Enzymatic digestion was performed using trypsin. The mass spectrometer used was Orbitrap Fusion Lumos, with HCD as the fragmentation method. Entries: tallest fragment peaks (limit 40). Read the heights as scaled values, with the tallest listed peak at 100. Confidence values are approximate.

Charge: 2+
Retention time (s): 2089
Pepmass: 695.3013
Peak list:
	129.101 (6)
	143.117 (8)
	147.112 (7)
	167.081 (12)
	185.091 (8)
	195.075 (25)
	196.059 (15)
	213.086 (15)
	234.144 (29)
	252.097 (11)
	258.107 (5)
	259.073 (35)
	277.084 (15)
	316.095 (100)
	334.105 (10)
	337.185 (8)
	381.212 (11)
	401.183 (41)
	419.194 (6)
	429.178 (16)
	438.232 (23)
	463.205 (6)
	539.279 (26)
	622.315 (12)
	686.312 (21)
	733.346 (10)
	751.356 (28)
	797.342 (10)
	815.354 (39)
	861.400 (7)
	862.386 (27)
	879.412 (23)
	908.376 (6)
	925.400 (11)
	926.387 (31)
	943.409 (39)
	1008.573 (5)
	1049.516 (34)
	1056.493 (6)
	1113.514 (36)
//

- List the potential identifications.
  EM(ox)GLQEM(ox)TGFSK
Assignment confidence: confident
Lower-ranked matches: none close

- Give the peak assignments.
  m/z 129.101: y1-H2O
m/z 147.112: y1
m/z 213.086: b2-CH4SO
m/z 234.144: y2
m/z 258.107: internal QE
m/z 259.073: b2-H2O
m/z 277.084: b2
m/z 316.095: b3-H2O
m/z 334.105: b3
m/z 381.212: y3
m/z 429.178: b4-H2O
m/z 438.232: y4
m/z 463.205: y8-H2O++
m/z 539.279: y5
m/z 622.315: y6-CH4SO
m/z 686.312: y6
m/z 751.356: y7-CH4SO
m/z 797.342: y7-H2O
m/z 815.354: y7
m/z 879.412: y8-CH4SO
m/z 925.400: y8-H2O
m/z 926.387: y8-NH3
m/z 943.409: y8
m/z 1049.516: y10-CH4SO
m/z 1056.493: y9
m/z 1113.514: y10

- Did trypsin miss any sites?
  None.

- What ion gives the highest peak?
  Peak m/z 316.095 -> b3-H2O: the first 3 residues (EMG), charge 1+ after loss of water.

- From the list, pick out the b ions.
  b2 and b3.